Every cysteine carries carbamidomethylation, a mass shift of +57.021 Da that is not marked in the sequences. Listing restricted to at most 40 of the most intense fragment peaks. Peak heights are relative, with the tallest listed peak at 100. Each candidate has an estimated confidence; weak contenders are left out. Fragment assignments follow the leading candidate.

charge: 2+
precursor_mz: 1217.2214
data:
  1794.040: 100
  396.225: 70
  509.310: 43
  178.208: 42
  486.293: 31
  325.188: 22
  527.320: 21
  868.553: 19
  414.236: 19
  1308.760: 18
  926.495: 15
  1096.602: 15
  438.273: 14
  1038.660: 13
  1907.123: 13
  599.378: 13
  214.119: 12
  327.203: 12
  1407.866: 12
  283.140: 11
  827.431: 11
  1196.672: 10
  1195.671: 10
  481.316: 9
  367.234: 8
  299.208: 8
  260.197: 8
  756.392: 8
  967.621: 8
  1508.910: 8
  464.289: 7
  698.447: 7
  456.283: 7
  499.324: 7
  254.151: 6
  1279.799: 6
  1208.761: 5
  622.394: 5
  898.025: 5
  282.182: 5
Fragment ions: nothing assigned
Ranked matches: unassigned
Precursor neutral mass: 2432.428 Da

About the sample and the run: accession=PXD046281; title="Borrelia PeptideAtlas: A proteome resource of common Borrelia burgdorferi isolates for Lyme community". The biological source of the sample is Borreliella burgdorferi. Conditions of this sample: run type: fraction series; strain: B31-5A4; extract: total proteome, high pH reversed-phase fractionation; fraction: fraction 2.